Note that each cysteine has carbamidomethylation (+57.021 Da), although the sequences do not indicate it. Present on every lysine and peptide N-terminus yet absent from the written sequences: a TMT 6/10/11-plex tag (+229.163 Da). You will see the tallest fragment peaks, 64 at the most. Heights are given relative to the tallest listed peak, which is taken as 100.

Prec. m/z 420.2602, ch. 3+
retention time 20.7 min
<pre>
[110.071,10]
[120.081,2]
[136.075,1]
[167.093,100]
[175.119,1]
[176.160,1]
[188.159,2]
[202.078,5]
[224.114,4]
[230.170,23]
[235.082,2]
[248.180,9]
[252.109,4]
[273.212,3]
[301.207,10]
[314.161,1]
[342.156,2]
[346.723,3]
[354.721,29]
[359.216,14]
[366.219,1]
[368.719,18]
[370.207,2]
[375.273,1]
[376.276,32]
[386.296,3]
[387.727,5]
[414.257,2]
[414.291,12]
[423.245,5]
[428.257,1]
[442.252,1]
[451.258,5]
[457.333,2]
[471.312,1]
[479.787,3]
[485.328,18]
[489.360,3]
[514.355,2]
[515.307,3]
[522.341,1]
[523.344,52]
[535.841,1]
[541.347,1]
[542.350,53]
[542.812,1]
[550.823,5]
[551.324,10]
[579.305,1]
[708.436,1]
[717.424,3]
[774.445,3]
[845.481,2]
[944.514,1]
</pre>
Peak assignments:
376.276 y1
523.344 y2
845.481 y5
423.245 y5(2+)
414.291 b2
471.312 b3
368.719 b5(2+)
442.252 b6(2+)
386.296 a2
414.257 parent-18(3+)
110.071 Imm-H
120.081 Imm-F
230.170 whole tag
Interpretation: LAGHQFK
Conf.: 0.75
Lower-ranked matches: something unlisted (confidence 0.25)
Precursor neutral mass: 1257.759 Da

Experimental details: Species sampled: Chryseobacterium sp. P567. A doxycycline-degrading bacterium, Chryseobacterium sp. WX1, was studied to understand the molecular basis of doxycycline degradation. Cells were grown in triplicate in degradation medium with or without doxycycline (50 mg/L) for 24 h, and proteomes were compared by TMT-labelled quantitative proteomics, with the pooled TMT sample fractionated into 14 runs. The sample: strain: WX1; material: cells; time: 24 h; medium: doxycycline degradation medium. Digestion: trypsin. Precursors were fragmented using HCD; instrument: Orbitrap Exploris 480.